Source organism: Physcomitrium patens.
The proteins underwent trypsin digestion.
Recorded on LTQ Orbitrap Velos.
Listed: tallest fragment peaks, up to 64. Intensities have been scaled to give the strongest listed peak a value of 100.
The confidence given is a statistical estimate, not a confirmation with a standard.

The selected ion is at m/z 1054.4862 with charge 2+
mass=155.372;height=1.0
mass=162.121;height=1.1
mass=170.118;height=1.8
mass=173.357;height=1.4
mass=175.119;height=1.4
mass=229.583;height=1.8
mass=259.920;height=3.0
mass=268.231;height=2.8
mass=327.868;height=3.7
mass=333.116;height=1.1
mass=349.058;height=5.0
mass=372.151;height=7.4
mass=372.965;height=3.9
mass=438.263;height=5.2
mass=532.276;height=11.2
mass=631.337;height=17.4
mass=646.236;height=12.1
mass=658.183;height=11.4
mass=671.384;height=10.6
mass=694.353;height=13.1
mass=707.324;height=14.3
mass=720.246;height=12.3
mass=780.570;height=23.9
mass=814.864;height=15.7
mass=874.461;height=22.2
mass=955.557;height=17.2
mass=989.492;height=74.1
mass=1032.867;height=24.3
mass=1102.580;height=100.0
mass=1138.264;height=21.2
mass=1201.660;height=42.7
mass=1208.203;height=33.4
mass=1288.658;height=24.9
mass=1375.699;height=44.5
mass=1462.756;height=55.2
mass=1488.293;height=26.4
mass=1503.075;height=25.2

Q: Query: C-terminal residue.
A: Residue: arginine (R).

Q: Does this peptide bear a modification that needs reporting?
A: Yes, namely acetylation on the N-terminus.

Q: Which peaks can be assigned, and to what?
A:
175.12  y(1)
532.28  y(4)
631.34  y(5)
874.46  y(8)
989.49  y(9)
1102.58  y(10)
1201.66  y(11)
1288.66  y(12)
1375.70  y(13)
1462.76  y(14)
646.24  b(6)

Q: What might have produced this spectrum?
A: {"(ac)-GSNTDESSSVIDSGVVLEDR": 0.99}